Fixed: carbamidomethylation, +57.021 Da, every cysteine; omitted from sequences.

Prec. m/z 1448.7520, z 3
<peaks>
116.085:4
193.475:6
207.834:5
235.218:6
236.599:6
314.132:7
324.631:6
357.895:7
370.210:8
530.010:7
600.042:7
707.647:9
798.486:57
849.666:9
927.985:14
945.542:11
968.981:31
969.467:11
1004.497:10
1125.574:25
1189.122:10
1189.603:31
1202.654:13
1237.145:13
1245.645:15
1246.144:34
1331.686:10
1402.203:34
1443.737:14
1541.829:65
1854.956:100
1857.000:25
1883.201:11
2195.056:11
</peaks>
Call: AEETSSKQREQSLYWLAIQQLPTDPIEEQFPVLNVTR - 0.60
Precursor neutral mass: 4343.234 Da
Peaks accounted for: 370.21 (int IQQ), 798.49 (y7), 927.99 (y16(2+)), 945.54 (y8), 968.98 (b16(2+)), 1004.50 (b17(2+)), 1202.65 (y10), 1237.15 (b21-NH3(2+)), 1245.65 (b21(2+)), 1246.14 (b21(2+) 13C), 1331.69 (y11), 1402.20 (b24(2+)), 1541.83 (y13), 1854.96 (y16)

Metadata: Derived from Homo sapiens. Cleavage enzyme: trypsin. Fragmented using HCD.